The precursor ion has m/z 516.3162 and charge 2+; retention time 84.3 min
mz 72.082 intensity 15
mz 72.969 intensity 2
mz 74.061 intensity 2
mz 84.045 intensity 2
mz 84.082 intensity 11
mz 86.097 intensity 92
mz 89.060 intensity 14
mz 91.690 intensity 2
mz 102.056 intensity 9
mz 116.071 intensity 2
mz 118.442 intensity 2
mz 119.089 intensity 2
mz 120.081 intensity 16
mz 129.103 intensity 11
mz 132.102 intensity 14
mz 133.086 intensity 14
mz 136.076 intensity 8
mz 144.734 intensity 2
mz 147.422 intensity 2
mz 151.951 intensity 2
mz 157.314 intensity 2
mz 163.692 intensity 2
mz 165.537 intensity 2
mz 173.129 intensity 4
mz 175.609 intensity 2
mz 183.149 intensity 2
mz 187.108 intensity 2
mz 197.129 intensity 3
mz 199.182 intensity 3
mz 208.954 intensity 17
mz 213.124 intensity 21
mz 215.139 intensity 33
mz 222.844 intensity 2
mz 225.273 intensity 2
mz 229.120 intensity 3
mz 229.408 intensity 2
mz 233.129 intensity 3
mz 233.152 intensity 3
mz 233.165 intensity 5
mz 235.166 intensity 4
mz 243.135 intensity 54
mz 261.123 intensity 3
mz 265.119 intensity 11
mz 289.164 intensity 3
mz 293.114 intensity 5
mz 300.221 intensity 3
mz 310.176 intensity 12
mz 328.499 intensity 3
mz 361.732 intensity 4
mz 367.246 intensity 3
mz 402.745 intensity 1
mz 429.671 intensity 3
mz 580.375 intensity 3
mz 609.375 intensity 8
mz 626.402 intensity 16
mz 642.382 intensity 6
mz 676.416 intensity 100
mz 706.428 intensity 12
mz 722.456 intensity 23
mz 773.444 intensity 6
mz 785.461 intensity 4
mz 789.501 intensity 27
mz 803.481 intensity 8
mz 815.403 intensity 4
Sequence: LEIPRLPPP (confidence 0.99)
Modified residues: none
Monoisotopic mass: 1030.6175 Da
Error: +0.3 ppm
Cleavages seen: 6 of 8
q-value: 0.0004
Source protein: Meiotic recombination protein REC8 homolog (REC8, O95072)
Precursor neutral mass: 1030.618 Da
Matched peaks:
84.05,imm E-H2O
86.10,imm L/I
102.06,imm E
116.07,y1+
213.12,y2+
215.14,a2+
243.14,b2+
310.18,y3+
361.73,b6++
367.25,internal IPR
609.38,b5+
676.42,y6+
722.46,b6+
789.50,y7+

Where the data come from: Source organism: Homo sapiens. Recorded for this sample: material: ovarian tumor tissue; clinical group: high-grade serous ovarian carcinoma; extract: MHC class I immunoprecipitated peptides (W6/32). Measurement was carried out with no protease digestion. Instrument | Q Exactive HF.